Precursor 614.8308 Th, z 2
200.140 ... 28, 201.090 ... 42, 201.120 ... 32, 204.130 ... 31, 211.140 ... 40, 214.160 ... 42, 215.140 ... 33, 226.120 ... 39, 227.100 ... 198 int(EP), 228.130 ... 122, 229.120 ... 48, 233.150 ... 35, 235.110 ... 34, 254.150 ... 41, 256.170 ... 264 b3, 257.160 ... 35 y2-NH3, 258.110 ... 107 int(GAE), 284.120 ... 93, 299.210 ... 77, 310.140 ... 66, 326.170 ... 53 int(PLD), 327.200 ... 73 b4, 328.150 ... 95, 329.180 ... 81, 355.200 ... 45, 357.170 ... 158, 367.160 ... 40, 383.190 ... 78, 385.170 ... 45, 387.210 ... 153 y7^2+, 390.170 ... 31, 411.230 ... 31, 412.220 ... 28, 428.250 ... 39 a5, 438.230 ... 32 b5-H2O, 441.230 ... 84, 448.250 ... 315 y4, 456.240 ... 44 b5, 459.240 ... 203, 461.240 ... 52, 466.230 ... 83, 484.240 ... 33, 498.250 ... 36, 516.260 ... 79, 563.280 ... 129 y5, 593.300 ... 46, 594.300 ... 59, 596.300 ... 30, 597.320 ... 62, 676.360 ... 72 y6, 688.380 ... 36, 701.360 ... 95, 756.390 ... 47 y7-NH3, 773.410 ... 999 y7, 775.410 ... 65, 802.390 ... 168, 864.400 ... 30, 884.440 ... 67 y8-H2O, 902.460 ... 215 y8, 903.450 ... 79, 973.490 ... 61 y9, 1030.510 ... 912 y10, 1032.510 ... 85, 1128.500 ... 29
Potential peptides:
  VVGAEPLDSSVR: confident
Calculated mass: 1227.6459 Da; Bonds covered: 7 of 11; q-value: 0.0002; Protein's organism: Rattus norvegicus; Observed mass: 1227.647 Da; Cleavage: one end was not made by the enzyme; Residues the ladder does not order: S9-R12

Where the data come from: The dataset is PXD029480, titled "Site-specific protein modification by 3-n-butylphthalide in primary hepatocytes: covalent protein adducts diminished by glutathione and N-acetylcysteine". This one is from Rattus norvegicus. Proteolysis: trypsin. Instrument for these spectra: Q Exactive HF-X.